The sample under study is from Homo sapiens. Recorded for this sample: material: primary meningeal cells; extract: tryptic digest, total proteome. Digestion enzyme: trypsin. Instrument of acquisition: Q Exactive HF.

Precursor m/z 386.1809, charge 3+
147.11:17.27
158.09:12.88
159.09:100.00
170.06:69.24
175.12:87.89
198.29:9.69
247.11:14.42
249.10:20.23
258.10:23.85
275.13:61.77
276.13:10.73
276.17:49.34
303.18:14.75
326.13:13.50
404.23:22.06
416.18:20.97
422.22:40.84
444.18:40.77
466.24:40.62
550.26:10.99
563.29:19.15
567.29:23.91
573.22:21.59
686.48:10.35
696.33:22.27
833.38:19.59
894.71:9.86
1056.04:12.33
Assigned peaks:
158.09: y1-NH3
159.09: immonium W
175.12: y1
275.13: HH internal
276.17: y2
404.23: y3
550.26: y4-NH3
567.29: y4
696.33: y5
833.38: y6
Potential peptides:
1. WHHEYQTR (confidence 99%)
Formula: C52H69N17O14 | Intensity explained: 50% | Bond coverage: 6 of 7 | Protein match: Lipopolysaccharide-responsive and beige-like anchor protein (LRBA, P50851) | Protein's organism: Homo sapiens | Precursor neutral mass: 1155.521 Da | Order not fixed by the main ion series: W1-H2